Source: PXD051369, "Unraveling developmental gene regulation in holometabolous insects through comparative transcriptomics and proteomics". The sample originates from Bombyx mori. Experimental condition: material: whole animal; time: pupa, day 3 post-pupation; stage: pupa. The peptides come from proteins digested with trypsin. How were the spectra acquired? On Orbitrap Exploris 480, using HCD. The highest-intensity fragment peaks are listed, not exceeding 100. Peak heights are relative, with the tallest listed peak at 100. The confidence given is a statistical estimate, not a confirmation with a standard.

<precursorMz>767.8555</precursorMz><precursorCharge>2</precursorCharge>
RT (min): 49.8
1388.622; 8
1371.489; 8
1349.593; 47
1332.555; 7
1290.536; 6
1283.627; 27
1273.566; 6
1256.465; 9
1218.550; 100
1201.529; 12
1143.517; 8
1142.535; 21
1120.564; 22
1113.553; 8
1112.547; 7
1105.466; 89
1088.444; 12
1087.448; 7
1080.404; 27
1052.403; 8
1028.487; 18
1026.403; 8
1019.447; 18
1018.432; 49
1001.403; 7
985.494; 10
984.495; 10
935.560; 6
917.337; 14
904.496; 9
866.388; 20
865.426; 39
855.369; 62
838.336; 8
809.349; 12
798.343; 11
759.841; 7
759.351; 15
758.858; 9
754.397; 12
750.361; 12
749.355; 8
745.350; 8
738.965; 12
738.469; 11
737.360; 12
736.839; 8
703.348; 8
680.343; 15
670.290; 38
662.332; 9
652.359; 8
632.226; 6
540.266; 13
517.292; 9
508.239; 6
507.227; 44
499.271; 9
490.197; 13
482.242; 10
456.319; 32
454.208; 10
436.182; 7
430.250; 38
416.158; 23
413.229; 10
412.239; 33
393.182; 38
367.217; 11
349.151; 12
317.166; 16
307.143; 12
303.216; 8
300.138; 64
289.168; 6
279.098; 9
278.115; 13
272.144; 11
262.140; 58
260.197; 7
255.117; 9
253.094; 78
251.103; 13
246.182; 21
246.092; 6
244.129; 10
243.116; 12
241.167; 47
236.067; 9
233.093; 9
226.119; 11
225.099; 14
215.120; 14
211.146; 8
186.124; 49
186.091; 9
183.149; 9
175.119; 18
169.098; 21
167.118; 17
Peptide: (cam)-KMLSYGQYNMDK 0.50 / K(cam)MLSYGQYNMDK 0.35
Localization is not certain.
Precursor neutral mass: 1533.696 Da
Matched peaks under the best match: y2 = 262.140, y3 = 393.182, y4 = 507.227, y5 = 670.290, y6 = 798.343, y7 = 855.369, y8 = 1018.432, y9 = 1105.466, y10 = 1218.550, y11 = 1349.593, b1 = 186.124, b2 = 317.166, b3 = 430.250, b5 = 680.343, b6 = 737.360, b7 = 865.426, b8 = 1028.487, b9 = 1142.535, b10 = 1273.566, y2-H2O = 244.129, y4-NH3 = 490.197, y7-NH3 = 838.336, y8-NH3 = 1001.403, y9-H2O = 1087.448, y9-NH3 = 1088.444, y10-NH3 = 1201.529, y11-NH3 = 1332.555, b2-NH3 = 300.138, b3-H2O = 412.239, b4-H2O = 499.271, b5-H2O = 662.332, a2 = 289.168, p-H2O++ = 758.858, p-NH3++ = 759.351, internal-SY-H2O = 233.093, internal-NM = 246.092, internal-SY = 251.103, internal-YN = 278.115, internal-YGQ = 349.151, internal-SYGQ = 436.182